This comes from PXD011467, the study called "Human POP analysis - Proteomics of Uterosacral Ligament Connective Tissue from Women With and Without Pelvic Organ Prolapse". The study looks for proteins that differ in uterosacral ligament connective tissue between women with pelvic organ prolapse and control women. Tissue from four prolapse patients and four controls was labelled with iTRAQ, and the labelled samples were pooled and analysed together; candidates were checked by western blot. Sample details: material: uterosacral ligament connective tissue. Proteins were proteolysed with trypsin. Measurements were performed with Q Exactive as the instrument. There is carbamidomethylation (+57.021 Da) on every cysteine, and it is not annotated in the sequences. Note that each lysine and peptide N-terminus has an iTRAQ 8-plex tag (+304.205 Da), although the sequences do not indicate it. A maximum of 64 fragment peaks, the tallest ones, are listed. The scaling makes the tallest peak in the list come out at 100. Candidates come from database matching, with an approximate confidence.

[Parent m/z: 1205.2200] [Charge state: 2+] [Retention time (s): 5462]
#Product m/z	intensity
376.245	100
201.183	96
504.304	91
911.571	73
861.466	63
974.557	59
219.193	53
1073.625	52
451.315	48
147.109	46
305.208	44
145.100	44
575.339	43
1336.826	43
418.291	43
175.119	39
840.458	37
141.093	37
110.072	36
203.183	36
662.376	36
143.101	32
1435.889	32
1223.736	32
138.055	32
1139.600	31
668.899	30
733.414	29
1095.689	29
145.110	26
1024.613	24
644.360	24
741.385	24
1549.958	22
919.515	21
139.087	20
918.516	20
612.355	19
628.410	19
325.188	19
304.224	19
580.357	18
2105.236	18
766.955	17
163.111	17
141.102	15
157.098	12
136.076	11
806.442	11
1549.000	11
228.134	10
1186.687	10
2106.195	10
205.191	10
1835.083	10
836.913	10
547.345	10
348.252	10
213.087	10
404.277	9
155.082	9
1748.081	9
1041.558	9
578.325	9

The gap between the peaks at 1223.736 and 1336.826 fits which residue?
Gap 113.090: leucine or isoleucine (L/I), residue mass 113.084.

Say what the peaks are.
y1 (175.119), int IN (228.134), a1 (348.252), b1 (376.245), b2 (504.304), a3 (547.345), b3 (575.339), y5 (628.410), b4-H2O (644.360), b4 (662.376), b5 (733.414), b6 (861.466), y8 (911.571), b7 (974.557), b8 (1073.625), y10 (1095.689), b9 (1186.687), y11 (1223.736), y12 (1336.826), y13 (1435.889), y14 (1549.000), y16 (1748.081), y17 (1835.083), b18-NH3 (2105.236)

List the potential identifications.
AQASAQLVIQALPSVLINIR, probability 0.99

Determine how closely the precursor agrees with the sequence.
The theoretical m/z is 1205.2284, which gives an error of -6.9 ppm.